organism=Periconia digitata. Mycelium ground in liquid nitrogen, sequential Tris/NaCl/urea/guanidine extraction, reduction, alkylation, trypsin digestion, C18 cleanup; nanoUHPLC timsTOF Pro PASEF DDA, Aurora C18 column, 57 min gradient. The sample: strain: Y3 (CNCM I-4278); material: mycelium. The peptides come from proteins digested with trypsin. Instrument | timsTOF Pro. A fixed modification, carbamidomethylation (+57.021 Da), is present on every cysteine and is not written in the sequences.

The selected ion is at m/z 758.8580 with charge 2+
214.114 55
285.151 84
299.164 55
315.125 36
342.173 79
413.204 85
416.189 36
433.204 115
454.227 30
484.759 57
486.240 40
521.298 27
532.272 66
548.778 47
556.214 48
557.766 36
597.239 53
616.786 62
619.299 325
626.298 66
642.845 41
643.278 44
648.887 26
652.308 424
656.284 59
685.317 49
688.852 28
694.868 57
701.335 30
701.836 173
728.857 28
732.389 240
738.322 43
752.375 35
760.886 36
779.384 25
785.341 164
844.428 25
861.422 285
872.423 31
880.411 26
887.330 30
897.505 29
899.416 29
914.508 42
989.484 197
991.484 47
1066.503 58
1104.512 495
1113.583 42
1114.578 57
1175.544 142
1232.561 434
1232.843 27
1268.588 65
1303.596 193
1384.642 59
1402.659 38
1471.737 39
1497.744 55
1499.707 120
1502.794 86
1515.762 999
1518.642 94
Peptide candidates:
* (carb)-AVAGADQELSVEER (prob. 85%)
Theoretical neutral mass: 1515.7165 Da
Precursor error: -9.9 ppm
Explained intensity: 59%
Source protein: 14-3-3 domain-containing protein (PDIGIT_LOCUS12876, A0A9W4UN16)
Species: Periconia digitata
Measured neutral mass: 1515.701 Da
Fragment matches: b2 at 214.114 | b3 at 285.151 | int. ADQ at 315.125 | b4 at 342.173 | b5 at 413.204 | y3 at 433.204 | y8-H2O++ at 486.240 | y4 at 532.272 | y11++ at 616.786 | y5 at 619.299 | y12++ at 652.308 | b7 at 656.284 | y13++ at 701.836 | y6 at 732.389 | b8 at 785.341 | y7 at 861.422 | b9-H2O at 880.411 | y8 at 989.484 | b11-H2O at 1066.503 | y9 at 1104.512 | y10 at 1175.544 | y11 at 1232.561 | y12 at 1303.596 | y13-H2O at 1384.642 | y13 at 1402.659